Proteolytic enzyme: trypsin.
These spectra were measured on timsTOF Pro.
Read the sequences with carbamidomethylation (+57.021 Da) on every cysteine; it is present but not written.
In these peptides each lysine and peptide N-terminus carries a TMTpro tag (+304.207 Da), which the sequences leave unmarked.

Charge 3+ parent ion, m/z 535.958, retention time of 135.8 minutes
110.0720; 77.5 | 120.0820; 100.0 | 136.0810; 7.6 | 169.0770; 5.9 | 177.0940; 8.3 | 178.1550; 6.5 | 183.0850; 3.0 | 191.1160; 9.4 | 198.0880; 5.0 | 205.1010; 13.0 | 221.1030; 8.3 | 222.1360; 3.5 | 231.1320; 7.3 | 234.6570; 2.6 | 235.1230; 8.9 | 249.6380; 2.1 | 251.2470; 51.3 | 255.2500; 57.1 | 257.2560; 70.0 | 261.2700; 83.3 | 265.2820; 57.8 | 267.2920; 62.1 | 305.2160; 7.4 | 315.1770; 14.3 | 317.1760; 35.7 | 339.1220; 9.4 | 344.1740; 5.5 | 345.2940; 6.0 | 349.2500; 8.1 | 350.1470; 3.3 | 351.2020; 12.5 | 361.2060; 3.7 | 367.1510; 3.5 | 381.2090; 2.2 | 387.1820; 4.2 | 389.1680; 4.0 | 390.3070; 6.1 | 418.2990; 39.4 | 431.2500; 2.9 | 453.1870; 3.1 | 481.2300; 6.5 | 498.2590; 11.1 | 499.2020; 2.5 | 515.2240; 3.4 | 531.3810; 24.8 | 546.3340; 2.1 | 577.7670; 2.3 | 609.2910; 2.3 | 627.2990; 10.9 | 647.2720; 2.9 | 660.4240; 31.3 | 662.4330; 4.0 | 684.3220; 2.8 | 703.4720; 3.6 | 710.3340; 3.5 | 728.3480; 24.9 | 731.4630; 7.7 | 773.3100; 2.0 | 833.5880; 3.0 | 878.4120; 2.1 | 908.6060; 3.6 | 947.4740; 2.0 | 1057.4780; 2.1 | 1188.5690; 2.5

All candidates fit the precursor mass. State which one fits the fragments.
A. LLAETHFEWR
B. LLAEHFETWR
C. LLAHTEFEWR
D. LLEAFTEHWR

LLEAFTEHWR, listed as D.

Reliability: 0.99
Peak annotations:
110.0720 → imm. H
120.0820 → imm. F
305.2160 → tag ion
344.1740 → y2-NH3
390.3070 → a1
418.2990 → b1
453.1870 → int. EHW
481.2300 → y3-NH3
498.2590 → y3
515.2240 → int. FTEH
531.3810 → b2
609.2910 → y4-H2O
627.2990 → y4
660.4240 → b3
703.4720 → a4
710.3340 → y5-H2O
728.3480 → y5
731.4630 → b4
1057.4780 → y8-H2O
1188.5690 → y9